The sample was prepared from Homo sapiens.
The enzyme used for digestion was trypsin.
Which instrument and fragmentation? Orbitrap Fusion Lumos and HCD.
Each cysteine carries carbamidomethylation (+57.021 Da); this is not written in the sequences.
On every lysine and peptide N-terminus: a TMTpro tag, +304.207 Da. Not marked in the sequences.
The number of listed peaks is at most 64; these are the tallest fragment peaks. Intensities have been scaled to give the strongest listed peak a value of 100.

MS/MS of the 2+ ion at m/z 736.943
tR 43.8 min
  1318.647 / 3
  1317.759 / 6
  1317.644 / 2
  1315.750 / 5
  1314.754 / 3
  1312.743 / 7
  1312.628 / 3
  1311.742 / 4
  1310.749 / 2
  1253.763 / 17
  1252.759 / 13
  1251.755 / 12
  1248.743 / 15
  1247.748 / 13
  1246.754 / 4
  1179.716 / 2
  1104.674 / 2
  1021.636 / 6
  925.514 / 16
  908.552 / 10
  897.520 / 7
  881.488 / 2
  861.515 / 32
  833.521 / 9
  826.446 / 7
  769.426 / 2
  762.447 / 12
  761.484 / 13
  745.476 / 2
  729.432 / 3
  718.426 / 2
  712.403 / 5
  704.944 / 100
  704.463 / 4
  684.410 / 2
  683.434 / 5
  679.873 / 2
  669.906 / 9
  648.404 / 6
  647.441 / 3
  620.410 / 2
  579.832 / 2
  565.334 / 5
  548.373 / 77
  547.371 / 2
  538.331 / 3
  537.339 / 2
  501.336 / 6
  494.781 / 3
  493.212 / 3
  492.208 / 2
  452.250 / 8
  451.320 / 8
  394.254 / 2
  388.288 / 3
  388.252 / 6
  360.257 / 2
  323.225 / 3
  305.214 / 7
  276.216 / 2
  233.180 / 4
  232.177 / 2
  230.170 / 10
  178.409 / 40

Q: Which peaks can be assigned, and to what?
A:
451.320 → y1
548.373 → y2
647.441 → y3
704.463 → y4
761.484 → y5
908.552 → y6
1021.636 → y7
452.250 → b1
565.334 → b2
712.403 → b3
769.426 → b4
826.446 → b5
925.514 → b6
501.336 → b2-CH4SO
648.404 → b3-CH4SO
762.447 → b5-CH4SO
861.515 → b6-CH4SO
537.339 → a2
684.410 → a3
897.520 → a6
704.944 → p-CH4SO(2+)
305.214 → whole tag

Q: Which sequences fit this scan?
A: M(+15.99)LFGGVPK
Estimated probability: 99%

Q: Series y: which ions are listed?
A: y1, y2, y3, y4, y5, y6 and y7.